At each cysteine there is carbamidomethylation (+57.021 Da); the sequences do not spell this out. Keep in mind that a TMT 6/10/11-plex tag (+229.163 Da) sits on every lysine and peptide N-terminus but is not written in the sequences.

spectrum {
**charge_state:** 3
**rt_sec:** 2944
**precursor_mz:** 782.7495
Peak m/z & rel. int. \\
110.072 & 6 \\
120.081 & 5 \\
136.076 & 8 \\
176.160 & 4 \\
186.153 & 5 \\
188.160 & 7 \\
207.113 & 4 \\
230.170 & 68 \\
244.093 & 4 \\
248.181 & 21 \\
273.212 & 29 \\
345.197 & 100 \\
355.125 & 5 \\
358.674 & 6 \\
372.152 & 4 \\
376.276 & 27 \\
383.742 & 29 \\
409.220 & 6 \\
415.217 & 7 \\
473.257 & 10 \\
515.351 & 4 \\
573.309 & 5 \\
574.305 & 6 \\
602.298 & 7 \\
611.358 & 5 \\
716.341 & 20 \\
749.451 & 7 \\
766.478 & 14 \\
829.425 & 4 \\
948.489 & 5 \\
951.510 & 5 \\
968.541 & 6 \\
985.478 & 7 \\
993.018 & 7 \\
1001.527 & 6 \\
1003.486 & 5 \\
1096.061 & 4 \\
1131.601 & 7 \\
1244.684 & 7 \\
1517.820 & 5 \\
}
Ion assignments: 120.081 Imm-F, 136.076 Imm-Y, 230.170 tag ion, 244.093 int. EN, 345.197 b1, 372.152 int. QEN, 376.276 y1, 383.742 y4^2+, 473.257 b2, 515.351 y2-17, 574.305 a3, 602.298 b3, 716.341 b4, 749.451 y4-17, 766.478 y4, 829.425 b5, 951.510 y6-17, 968.541 y6, 985.478 b7-18, 993.018 y15-17^2+, 1001.527 y15^2+, 1003.486 b7, 1131.601 y7, 1244.684 y8, 1517.820 y11
Plausible peptides:
* N(deam)QENISSVLYSDSFRK 0.99
Mods: deamidation on N1
Molecular formula: C97[13C]8H166N24[15N]2O34
Calculated mass: 2345.2269 Da
Backbone bonds with an ion: 11 of 15
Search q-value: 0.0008
Neutral mass: 2345.227 Da
Order taken from the database: S11-D12, S13-R15

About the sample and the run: The origin of the sample is Mus musculus. Experimental condition: strain: C57BL/6 background; material: tibialis anterior muscle; health: mixed: healthy and Duchenne muscular dystrophy models; multiplexed genotypes: wild type, mdx, mdx52 (3 mice each); fraction: IEF fraction 39. Digestion: trypsin. Acquisition details: instrument Q Exactive, fragmentation HCD.